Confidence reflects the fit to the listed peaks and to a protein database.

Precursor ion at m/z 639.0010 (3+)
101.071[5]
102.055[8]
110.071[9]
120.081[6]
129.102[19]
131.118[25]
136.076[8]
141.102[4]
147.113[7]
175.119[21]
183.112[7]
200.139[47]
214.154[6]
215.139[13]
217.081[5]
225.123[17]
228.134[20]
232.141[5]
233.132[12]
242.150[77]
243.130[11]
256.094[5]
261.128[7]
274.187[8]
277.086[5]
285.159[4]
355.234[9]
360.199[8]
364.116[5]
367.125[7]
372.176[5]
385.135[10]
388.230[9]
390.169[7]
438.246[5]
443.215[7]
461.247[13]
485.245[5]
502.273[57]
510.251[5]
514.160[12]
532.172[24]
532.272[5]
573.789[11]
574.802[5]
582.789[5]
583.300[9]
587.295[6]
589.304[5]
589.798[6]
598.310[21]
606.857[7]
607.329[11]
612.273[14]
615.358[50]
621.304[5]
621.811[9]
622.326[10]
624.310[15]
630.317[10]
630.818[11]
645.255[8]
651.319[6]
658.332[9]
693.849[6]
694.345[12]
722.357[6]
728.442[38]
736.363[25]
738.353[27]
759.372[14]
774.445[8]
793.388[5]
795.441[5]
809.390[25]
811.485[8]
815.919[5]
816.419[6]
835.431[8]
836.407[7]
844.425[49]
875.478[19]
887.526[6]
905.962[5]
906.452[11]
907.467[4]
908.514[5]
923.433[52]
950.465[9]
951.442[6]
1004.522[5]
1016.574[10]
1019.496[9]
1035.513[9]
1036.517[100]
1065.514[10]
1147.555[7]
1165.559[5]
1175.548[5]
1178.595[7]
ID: NIGIMAHIDAGKTTTSER (good, 90%)
Theoretical neutral mass: 1913.9629 Da | Backbone bonds with an ion: 10 of 17 | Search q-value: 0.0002 | Order not fixed by the main ion series: N1-I2, D9-A10, G11-K12, T13-E17
Ions assigned: 102.055 is Imm-E, 110.071 is Imm-H, 175.119 is y1, 200.139 is a2, 228.134 is b2, 285.159 is b3, 510.251 is b10-17(2+), 583.300 is b6-17, 589.798 is y11(2+), 658.332 is y12(2+), 693.849 is y13(2+), 694.345 is y6, 759.372 is y14(2+), 815.919 is y15(2+), 816.419 is y15(2+)+i, 835.431 is y16-18(2+), 844.425 is y16(2+), 1019.496 is b10-17, 1036.517 is b10, 1065.514 is y10, 1178.595 is y11
Likely interfering peptide: EGSEM(ox)LINNVR, 2+, precursor 639.31. Ions: 274.187 is y2, 388.230 is y3, 502.273 is y4, 615.358 is y5, 728.442 is y6, 875.478 is y7, 1004.522 is y8

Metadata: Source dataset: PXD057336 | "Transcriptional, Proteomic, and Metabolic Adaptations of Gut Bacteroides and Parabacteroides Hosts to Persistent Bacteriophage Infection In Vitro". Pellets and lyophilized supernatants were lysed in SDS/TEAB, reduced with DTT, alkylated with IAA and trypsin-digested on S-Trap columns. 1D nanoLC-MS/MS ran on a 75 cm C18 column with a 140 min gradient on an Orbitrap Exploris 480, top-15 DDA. Proteins were digested with trypsin. Instrument: Orbitrap Exploris 480, HCD.